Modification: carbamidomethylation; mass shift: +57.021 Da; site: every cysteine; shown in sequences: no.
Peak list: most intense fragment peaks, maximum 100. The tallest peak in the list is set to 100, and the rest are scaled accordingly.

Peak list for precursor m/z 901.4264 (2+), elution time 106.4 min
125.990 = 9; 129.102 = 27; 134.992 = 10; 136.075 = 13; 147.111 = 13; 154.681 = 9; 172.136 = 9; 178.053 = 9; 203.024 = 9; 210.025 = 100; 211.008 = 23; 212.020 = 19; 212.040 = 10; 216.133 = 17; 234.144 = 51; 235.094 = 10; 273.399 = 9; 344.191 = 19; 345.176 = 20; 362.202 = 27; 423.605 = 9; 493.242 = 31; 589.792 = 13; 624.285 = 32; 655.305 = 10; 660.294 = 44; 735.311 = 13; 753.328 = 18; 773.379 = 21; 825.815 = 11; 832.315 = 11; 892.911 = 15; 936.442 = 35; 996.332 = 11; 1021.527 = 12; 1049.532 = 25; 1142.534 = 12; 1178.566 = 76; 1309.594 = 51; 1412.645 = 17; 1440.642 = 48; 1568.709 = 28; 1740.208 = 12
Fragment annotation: 129.102 is y1-H2O | 136.075 is immonium Y | 147.111 is y1 | 216.133 is y2-H2O | 234.144 is y2 | 344.191 is y3-H2O | 345.176 is y3-NH3 | 362.202 is y3 | 493.242 is y4 | 589.792 is b10++ | 624.285 is y5 | 655.305 is b11++ | 660.294 is b6 | 735.311 is y6-H2O | 753.328 is y6 | 773.379 is b7 | 892.911 is prec-NH3++ | 936.442 is b8 | 1021.527 is a9 | 1049.532 is b9 | 1178.566 is b10 | 1309.594 is b11 | 1412.645 is a12 | 1440.642 is b12 | 1568.709 is b13
Putative IDs: {"TREGTDLYLEMMQSK": 0.99}
Mods: none | Chemical formula: C75H124N20O27S2 | Mass error: -0.2 ppm | Matched intensity: 70% | Backbone bonds with an ion: 9 of 14

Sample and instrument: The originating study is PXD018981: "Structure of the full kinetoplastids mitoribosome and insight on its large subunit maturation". Organisms in this study: Leishmania tarentolae and Trypanosoma cruzi cruzi. The protease here was trypsin. Recorded on Q Exactive.